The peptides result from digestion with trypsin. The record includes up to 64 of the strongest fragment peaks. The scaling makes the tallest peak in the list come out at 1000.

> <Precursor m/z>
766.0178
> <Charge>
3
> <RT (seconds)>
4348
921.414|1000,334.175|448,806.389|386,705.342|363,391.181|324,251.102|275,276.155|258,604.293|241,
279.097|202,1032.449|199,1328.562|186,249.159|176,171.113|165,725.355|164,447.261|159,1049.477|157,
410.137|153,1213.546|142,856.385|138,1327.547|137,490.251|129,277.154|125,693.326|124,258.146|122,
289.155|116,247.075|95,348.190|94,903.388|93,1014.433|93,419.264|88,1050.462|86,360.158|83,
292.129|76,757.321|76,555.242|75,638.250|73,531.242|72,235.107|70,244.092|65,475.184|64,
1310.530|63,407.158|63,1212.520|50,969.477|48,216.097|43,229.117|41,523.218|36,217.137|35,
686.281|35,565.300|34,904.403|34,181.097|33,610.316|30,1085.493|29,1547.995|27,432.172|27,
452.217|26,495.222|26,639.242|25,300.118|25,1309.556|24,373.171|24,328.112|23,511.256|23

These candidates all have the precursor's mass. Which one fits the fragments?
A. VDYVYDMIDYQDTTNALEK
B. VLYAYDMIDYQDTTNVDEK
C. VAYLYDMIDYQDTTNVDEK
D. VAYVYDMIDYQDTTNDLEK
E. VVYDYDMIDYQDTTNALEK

VAYLYDMIDYQDTTNVDEK, choice C.

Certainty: 0.99
Fragment assignments: [(921.41, "y8"), (334.18, "b3"), (806.39, "y7"), (705.34, "y6"), (391.18, "y3"), (251.10, "YD-CO internal"), (276.16, "y2"), (604.29, "y5"), (279.10, "YD internal"), (1032.45, "y9-NH3"), (1328.56, "y11 iso1"), (249.16, "YL-CO internal"), (171.11, "b2"), (725.36, "b6"), (447.26, "b4"), (1049.48, "y9"), (410.14, "YDM internal"), (856.39, "b7"), (1327.55, "y11"), (490.25, "y4"), (277.15, "YL internal"), (258.15, "y2-H2O"), (247.08, "DM internal"), (348.19, "AYL internal"), (419.26, "a4"), (360.16, "DMI internal"), (292.13, "YQ internal"), (555.24, "YLYD internal"), (235.11, "AY internal"), (244.09, "QD internal"), (475.18, "DMID internal"), (1310.53, "y11-NH3"), (407.16, "DYQ internal"), (1212.52, "y10"), (969.48, "b8"), (216.10, "TN internal"), (229.12, "ID internal"), (523.22, "LYDM internal"), (610.32, "b5"), (432.17, "DTTN internal"), (1309.56, "y11-H2O"), (373.17, "y3-H2O"), (511.26, "AYLY internal")]